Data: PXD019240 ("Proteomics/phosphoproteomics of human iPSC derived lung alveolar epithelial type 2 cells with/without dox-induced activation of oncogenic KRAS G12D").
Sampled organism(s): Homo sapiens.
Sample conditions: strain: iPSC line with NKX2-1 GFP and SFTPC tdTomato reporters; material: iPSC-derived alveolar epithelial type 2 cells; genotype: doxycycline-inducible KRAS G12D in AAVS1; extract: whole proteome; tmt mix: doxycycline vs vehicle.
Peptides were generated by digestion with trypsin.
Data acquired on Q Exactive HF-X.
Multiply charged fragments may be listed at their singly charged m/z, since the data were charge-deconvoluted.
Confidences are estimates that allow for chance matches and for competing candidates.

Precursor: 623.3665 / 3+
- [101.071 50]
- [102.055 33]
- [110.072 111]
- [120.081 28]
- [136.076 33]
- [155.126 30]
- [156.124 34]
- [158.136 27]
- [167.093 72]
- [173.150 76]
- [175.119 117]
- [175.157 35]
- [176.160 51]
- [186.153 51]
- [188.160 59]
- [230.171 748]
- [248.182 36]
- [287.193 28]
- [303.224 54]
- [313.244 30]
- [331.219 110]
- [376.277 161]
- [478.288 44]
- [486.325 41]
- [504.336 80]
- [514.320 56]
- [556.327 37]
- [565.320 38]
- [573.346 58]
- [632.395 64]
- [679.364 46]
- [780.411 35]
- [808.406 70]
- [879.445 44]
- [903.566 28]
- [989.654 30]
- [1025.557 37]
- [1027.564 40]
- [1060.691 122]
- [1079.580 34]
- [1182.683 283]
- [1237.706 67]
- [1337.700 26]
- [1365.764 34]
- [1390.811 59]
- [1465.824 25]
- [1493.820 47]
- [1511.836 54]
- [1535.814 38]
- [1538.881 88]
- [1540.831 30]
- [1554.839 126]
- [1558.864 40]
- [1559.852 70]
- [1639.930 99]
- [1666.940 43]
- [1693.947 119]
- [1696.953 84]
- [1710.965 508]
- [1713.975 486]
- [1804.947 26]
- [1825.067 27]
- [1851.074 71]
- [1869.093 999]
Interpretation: [+229.1629]-TFSNEAK[+229.1629]QQK[+229.1629] - 0.99
Calculated monoisotopic mass: 1867.0772 Da
Precursor mass error: +0.3 ppm
Backbone bonds with an ion: 9 of 9
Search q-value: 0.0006
From protein: Nuclear pore complex protein Nup214 (NUP214, P35658)
Location: 127-136
Taxon: Homo sapiens
Measured neutral mass: 1867.078 Da
Interpreted peaks:
376.277: y1
504.336: y2
632.395: y3
989.654: y4
1060.691: y5
1390.811: y8
331.219: b1
478.288: b2
565.320: b3
679.364: b4
808.406: b5
879.445: b6
486.325: y2-H2O
303.224: a1
780.411: a5
101.071: immonium Q
102.055: immonium E
120.081: immonium F
230.171: whole tag